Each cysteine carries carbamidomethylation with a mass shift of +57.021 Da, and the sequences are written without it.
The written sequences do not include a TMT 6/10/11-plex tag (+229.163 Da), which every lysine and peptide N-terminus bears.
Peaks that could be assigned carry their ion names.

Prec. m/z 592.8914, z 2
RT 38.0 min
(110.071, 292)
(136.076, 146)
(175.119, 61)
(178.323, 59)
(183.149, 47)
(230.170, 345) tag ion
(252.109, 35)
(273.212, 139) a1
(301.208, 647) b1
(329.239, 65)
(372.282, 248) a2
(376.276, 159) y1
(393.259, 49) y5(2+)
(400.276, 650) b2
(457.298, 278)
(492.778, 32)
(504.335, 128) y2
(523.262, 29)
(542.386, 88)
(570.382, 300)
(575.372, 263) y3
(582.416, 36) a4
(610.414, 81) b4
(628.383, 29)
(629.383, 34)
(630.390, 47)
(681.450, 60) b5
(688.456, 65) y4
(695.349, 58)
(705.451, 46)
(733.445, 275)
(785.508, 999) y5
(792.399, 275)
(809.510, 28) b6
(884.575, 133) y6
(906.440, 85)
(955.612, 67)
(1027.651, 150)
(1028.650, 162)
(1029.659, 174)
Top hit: AVPIAQK (0.99)
PTMs: only the fixed ones
Mass error: -1.0 ppm
Explained intensity: 59%
Protein match: Diablo IAP-binding mitochondrial protein (DIABLO, Q9NR28)
Neutral mass: 1183.768 Da
Cleavage: one end was not made by the enzyme
Order not shown by the fragments: none

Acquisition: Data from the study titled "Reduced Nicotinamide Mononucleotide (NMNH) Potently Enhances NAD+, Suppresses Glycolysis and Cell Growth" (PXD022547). This sample is of Homo sapiens origin. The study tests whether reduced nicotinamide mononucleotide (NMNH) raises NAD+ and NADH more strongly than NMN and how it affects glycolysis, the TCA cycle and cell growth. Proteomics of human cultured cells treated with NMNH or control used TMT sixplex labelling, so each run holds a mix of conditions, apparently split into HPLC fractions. The sample: material: cultured cells. Protein digestion was performed with trypsin. The measurements used Orbitrap Fusion Lumos as the mass spectrometer and HCD for fragmentation.